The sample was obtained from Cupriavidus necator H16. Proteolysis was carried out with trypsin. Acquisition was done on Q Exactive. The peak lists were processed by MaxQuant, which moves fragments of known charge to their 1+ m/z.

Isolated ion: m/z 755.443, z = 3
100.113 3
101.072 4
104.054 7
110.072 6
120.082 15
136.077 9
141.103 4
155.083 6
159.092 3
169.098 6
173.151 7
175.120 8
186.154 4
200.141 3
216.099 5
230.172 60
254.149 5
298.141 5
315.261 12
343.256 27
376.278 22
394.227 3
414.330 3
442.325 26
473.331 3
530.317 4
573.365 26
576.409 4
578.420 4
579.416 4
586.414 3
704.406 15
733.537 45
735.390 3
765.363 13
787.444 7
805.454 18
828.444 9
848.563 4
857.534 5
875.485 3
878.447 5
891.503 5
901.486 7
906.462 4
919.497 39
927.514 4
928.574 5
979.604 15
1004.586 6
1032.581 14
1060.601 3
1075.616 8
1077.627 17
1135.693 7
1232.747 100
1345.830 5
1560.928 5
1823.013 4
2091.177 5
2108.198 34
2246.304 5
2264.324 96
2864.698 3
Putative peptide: [+229.1629]-LVMMTNIPGVMDK[+229.1629]K[+229.1629]
Posterior probability: 0.99
Mods: a TMT 6/10/11-plex tag on the N-terminus, a TMT 6/10/11-plex tag on K13 and a TMT 6/10/11-plex tag on K14
Theoretical neutral mass: 2263.3075 Da
Matched intensity: 72%
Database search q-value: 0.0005
Source protein: Acetylglutamate kinase (argB, Q0KF61)
Species: Cupriavidus necator
Stretches of unproven order: G9-V10
Ions assigned: y(1) 376.278 | y(2) 733.537 | y(3) 848.563 | y(4) 979.604 | y(6) 1135.693 | y(7) 1232.747 | y(8) 1345.830 | y(10) 1560.928 | y(12) 1823.013 | b(1) 343.256 | b(2) 442.325 | b(3) 573.365 | b(4) 704.406 | b(5) 805.454 | b(6) 919.497 | b(7) 1032.581 | b(5)-H2O 787.444 | b(6)-H2O 901.486 | a(1) 315.261 | a(2) 414.330 | a(6) 891.503 | a(7) 1004.586 | precursor 2264.324 | int. PG 155.083 | int. TN 216.099 | int. PGV 254.149 | M immonium 104.054 | whole tag 230.172